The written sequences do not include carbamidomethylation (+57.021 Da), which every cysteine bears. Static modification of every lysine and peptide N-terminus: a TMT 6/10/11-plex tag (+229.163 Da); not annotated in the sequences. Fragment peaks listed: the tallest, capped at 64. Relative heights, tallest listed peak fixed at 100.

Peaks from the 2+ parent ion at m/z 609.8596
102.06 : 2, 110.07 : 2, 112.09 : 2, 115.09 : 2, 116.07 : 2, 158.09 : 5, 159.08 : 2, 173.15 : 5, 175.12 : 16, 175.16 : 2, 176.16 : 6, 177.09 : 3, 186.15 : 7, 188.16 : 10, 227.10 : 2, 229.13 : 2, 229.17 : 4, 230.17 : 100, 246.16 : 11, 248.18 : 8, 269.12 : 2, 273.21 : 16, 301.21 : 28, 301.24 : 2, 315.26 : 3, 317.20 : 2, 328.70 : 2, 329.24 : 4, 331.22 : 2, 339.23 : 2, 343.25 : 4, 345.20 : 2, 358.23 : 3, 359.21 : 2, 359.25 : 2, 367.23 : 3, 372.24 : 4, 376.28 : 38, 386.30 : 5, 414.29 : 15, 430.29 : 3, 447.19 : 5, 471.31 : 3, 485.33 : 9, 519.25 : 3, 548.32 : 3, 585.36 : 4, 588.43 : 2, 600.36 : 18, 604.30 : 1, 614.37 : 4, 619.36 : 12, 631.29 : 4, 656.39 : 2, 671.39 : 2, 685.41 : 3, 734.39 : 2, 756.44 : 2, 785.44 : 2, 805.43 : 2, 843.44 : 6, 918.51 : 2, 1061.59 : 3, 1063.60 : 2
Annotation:
  376.28 y1 +K
  548.32 y3 +GD
  619.36 y4 +A
  734.39 y5 +D
  805.43 y6 +A
  918.51 y7 +L
  301.21 b1 +A
  414.29 b2 +L
  485.33 b3 +A
  600.36 b4 +D
  671.39 b5 +A
  843.44 b7 +GD
  359.25 y1-NH3
  273.21 a1
  386.30 a2
  230.17 cleaved tag
Peptide: ALADAGDK
Certainty: confident, 99%
Theoretical neutral mass: 1217.7021 Da
Precursor error: +2.0 ppm
Matched intensity: 60%
Cleavages seen: 6 of 7
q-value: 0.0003
Species: Emiliania huxleyi
Observed mass: 1217.705 Da
Residues the ladder does not order: G6-D7

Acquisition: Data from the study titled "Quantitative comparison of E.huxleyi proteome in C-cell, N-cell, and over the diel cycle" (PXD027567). The sample was obtained from Emiliania huxleyi. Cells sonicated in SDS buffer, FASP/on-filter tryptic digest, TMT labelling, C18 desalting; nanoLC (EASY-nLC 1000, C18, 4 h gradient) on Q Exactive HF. Enzyme used for proteolysis: trypsin. MS/MS on Q Exactive HF, fragmentation by HCD.